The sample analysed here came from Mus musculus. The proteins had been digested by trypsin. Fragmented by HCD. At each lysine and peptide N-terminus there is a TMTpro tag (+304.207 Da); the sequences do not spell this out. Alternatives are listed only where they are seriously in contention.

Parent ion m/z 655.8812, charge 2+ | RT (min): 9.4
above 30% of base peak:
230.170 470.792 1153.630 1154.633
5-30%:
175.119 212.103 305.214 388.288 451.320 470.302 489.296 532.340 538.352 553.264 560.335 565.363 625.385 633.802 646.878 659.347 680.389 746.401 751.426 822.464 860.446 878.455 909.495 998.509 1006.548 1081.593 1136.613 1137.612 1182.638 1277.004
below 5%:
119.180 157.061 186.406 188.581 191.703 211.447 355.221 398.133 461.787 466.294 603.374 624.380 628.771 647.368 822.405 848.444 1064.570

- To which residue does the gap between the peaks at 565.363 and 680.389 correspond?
  For a gap of 115.026, the match is aspartate (D), with residue mass 115.027.

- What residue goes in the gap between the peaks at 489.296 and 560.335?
  Observed difference: 71.039. Matching residue: alanine (A). Residue mass: 71.037.

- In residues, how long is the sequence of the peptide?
  7 residues long.

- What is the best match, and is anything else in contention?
  PSAADNK, probability 0.99

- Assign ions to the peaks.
  305.214  tag ion
451.320  y1
489.296  b2
532.340  a3
560.335  b3
565.363  y2
646.878  prec-H2O^2
647.368  prec-NH3^2
680.389  y3
746.401  b5
751.426  y4
822.464  y5
860.446  b6
909.495  y6

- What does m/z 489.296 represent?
  The peak at m/z 489.296 is the ion b2, which here means the first 2 residues (PS), charge 1+.

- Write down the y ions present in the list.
  y1, y2, y3, y4, y5 and y6.

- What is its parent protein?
  Microtubule-associated protein 6 (Map6, Q7TSJ2), residues 476 to 482.